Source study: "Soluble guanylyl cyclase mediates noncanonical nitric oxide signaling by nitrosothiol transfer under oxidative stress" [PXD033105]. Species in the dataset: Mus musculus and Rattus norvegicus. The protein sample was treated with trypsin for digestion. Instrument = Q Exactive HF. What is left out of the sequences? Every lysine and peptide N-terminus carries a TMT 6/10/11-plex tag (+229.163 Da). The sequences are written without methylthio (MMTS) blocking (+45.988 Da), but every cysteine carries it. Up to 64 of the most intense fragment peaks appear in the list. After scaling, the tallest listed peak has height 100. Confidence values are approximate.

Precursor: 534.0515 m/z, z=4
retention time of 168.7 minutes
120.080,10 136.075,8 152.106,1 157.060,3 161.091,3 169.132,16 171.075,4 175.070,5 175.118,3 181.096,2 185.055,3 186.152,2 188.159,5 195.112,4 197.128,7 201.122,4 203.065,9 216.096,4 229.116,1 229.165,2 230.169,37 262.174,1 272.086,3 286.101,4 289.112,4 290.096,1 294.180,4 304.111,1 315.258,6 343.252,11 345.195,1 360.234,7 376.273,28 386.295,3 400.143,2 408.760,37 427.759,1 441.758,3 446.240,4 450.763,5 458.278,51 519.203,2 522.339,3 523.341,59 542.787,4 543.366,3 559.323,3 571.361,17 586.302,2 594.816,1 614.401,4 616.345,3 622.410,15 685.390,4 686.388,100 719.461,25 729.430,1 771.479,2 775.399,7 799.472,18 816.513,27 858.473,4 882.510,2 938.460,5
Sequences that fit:
1. LDLDLTSDSQPPVFK (very strong, 99%)
Formula: C91[13C]8H159N19[15N]2O30 | Theoretical neutral mass: 2132.1771 Da | Matched intensity: 84% | Bonds covered: 10 of 14 | Precursor neutral mass: 2132.177 Da | Residues whose order the peaks leave open: T6-Q10
What each peak is: 120.08 imm. F, 169.13 internal PV-CO, 175.07 internal SD-CO, 185.06 internal SD-H2O, 195.11 internal PP, 197.13 internal PV, 201.12 internal DL-CO, 203.07 internal SD, 216.10 internal SQ, 229.12 internal DL, 230.17 whole tag, 262.17 y2²⁺, 272.09 internal SDS-H2O, 286.10 internal TSD-H2O, 290.10 internal SDS, 294.18 internal PPV, 304.11 internal TSD, 315.26 a1, 343.25 b1, 360.23 y4²⁺, 376.27 y1, 408.76 y5²⁺, 458.28 b2, 523.34 y2, 543.37 a3, 571.36 b3, 622.41 y3, 686.39 b4, 719.46 y4, 771.48 a5, 799.47 b5, 816.51 y5, 882.51 b6-H2O